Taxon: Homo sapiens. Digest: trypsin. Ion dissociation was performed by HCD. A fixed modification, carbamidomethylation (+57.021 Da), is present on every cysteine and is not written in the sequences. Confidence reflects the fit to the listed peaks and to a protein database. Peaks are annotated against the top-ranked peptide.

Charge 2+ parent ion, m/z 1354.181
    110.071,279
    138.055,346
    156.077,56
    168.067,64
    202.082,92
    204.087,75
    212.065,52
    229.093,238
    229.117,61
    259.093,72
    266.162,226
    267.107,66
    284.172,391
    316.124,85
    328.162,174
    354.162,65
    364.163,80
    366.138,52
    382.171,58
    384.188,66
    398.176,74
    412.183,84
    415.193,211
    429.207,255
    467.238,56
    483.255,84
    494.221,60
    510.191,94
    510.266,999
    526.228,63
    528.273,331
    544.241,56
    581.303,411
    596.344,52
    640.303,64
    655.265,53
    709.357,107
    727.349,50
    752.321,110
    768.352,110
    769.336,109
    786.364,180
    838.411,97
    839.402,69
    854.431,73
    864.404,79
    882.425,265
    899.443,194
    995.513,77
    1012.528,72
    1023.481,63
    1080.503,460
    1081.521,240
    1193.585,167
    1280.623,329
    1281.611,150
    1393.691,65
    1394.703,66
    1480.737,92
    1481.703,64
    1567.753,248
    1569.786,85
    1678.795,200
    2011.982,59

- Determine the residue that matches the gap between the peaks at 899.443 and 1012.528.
  Taking the difference yields 113.085, in agreement with leucine or isoleucine (L/I), residue mass 113.084.

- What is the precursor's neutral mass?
  That works out to 2706.347 Da: (m/z − 1.00728) × 2.

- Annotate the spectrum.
  284.172 [y2 +HK], 510.266 [y4 +PE], 581.303 [y5 +A], 709.357 [y6 +Q], 838.411 [y7 +E], 1023.481 [y9 +GQ], 1080.503 [y10 +G], 1193.585 [y11 +L], 1280.623 [y12 +S], 1393.691 [y13 +L], 1480.737 [y14 +S], 1567.753 [y15 +S], 429.207 [b4], 528.273 [b5 +V], 786.364 [b7 +EE], 899.443 [b8 +L], 1012.528 [b9 +L], 266.162 [y2-H2O], 1678.795 [y16-NH3], 839.402 [y16-H2O 2+], 1081.521 [y20-H2O 2+], 412.183 [b4-NH3], 768.352 [b7-H2O], 769.336 [b7-NH3], 882.425 [b8-NH3], 995.513 [b9-NH3], 202.082 [SN internal], 229.093 [NN internal], 229.117 [VE internal], 259.093 [EE internal], 267.107 [EH internal], 316.124 [SNN internal], 328.162 [NNV internal], 364.163 [PEH internal], 415.193 [SNNV internal], 110.071 [imm. H], 1394.703 [y13 isotope]

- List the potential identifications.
  LSNNVEELLQSSLSLGGQEQAPEHK - 0.99

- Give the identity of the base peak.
  The ion y4 accounts for m/z 510.266: the last 4 residues (PEHK), charge 1+.

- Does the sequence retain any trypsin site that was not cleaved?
  Zero missed sites.